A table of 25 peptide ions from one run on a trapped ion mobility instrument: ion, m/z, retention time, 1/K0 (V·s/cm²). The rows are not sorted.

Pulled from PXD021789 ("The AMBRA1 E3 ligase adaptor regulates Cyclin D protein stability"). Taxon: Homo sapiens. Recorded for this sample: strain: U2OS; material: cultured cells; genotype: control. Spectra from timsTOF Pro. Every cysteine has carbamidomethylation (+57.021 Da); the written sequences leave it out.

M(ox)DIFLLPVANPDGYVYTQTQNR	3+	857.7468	31.2	1.054
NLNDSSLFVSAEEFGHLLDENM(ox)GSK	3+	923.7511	34.1	1.004
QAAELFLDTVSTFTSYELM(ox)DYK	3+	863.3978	39.3	1.052
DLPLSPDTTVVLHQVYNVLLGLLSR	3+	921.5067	47.1	1.026
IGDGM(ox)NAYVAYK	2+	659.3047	12.0	0.952
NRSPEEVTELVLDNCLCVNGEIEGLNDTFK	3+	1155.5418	32.2	1.095
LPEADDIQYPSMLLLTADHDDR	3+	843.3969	29.2	1.082
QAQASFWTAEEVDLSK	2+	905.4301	23.2	1.127
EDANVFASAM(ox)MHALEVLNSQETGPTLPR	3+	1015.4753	39.3	1.069
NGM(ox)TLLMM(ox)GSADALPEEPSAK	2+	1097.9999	21.0	1.220
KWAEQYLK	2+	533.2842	11.6	0.884
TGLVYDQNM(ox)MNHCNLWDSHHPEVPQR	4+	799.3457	18.6	0.993
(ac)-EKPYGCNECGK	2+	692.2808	2.0	0.958
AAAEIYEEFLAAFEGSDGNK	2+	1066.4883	36.8	1.193
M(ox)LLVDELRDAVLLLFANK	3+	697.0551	46.2	0.955
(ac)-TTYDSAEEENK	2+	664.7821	8.4	0.938
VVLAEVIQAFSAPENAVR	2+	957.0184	34.2	1.232
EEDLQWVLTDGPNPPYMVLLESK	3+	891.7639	37.0	0.992
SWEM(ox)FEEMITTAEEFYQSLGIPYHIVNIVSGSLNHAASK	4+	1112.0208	47.0	1.215
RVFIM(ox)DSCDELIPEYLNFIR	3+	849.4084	33.1	0.950
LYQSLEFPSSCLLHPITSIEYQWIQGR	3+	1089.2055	36.2	1.101
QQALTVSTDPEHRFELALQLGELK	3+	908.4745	28.2	1.080
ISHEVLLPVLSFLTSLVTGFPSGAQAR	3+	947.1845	47.0	1.036
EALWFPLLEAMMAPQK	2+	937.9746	42.4	1.146
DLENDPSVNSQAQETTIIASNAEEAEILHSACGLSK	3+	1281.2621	27.5	1.169